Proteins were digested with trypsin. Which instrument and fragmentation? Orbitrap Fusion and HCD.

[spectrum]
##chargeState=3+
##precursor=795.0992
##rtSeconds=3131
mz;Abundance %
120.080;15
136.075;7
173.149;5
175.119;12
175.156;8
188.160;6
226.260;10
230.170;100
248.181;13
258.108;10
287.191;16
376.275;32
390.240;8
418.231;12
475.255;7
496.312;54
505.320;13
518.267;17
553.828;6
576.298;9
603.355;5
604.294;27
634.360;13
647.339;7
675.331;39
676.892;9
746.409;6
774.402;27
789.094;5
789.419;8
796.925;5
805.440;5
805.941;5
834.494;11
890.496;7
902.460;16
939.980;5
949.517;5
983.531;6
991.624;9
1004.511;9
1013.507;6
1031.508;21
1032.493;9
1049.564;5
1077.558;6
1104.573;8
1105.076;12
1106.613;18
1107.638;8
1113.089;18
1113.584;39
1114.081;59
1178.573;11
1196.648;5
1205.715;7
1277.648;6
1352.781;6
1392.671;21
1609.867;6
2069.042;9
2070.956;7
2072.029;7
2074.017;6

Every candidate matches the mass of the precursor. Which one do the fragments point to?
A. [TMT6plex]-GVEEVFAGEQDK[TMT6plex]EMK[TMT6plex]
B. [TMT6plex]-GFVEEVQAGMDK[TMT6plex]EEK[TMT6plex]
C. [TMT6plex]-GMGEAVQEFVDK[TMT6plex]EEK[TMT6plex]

Pick C, [TMT6plex]-GMGEAVQEFVDK[TMT6plex]EEK[TMT6plex]. Ion types: b and y; matched: 4 for A, 13 for B and 27 for C.

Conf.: 0.99
Marked peaks: 230.170 -> tag ion | 496.312 -> y4²⁺ | 675.331 -> b5 | 376.275 -> y1 | 604.294 -> b4 | 774.402 -> b6 | 1392.671 -> b11 | 1031.508 -> b8 | 902.460 -> b7 | 287.191 -> b1 | 120.080 -> imm. F | 505.320 -> y2 | 634.360 -> y3 | 418.231 -> b2 | 1178.573 -> b9 | 258.108 -> int QE | 576.298 -> a4 | 991.624 -> y4 | 676.892 -> y7²⁺ | 1004.511 -> b14²⁺ | 390.240 -> a2 | 789.419 -> prec-NH3³⁺ | 1205.715 -> y6 | 647.339 -> a5 | 890.496 -> y11²⁺ | 475.255 -> b3 | 1013.507 -> b8-H2O | 1352.781 -> y7 | 1277.648 -> b10 | 553.828 -> y5²⁺ | 746.409 -> a6 | 983.531 -> y13²⁺ | 1609.867 -> y9 | 939.980 -> b13²⁺ | 805.941 -> y9²⁺ 13C | 796.925 -> y9-NH3²⁺ | 789.094 -> prec-H2O³⁺ | 603.355 -> y6²⁺ | 805.440 -> y9²⁺